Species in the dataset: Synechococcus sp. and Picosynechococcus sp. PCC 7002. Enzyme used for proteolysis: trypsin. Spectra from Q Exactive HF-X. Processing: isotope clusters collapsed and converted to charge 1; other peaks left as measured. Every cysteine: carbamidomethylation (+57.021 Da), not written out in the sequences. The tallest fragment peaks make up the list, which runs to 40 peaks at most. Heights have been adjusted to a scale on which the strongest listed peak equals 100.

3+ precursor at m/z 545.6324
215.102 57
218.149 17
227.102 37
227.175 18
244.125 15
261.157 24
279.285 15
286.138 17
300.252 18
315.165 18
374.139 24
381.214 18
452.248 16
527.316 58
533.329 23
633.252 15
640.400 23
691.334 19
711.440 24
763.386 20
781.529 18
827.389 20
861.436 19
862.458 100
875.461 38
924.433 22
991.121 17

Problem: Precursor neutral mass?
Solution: From (m/z − 1.00728) × 3 we get 1633.875 Da.

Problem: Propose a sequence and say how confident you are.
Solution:
- KDVLAIAPEM[Oxidation]VAYAK 99%

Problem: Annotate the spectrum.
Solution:
mz,ion
218.149,y2
381.214,y3
452.248,y4
827.389,y7
924.433,y8
244.125,b2
527.316,b5
640.400,b6
711.440,b7
227.102,b2-NH3